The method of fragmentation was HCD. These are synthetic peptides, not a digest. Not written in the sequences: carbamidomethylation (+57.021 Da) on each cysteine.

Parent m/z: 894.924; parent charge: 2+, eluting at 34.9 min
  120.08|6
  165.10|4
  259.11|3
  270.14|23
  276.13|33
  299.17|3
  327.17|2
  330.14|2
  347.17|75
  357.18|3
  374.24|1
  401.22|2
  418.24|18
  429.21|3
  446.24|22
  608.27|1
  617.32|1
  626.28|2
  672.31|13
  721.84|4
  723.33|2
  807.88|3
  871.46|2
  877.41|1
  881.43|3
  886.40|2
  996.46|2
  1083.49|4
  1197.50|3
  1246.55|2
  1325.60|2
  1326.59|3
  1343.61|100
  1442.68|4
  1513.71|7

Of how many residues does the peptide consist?
Peptide length = 15 residues.

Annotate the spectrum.
374.24 (y3), 617.32 (y5), 881.43 (y7), 996.46 (y8), 1083.49 (y9), 1246.55 (y10), 1343.61 (y11), 672.31 (y11++), 1442.68 (y12), 721.84 (y12++), 1513.71 (y13), 276.13 (b2), 347.17 (b3), 446.24 (b4), 1325.60 (y11-H2O), 1326.59 (y11-NH3), 259.11 (b2-NH3), 330.14 (b3-NH3), 429.21 (b4-NH3), 418.24 (a4), 886.40 (precursor-NH3++), 299.17 (int(QAV)), 357.18 (int(ENI)), 120.08 (immonium F)

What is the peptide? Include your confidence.
FQAVPYSDTYNENIK [0.99]

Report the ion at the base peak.
m/z 1343.61 is labelled y11, which refers to the last 11 residues (PYSDTYNENIK), charge 1+.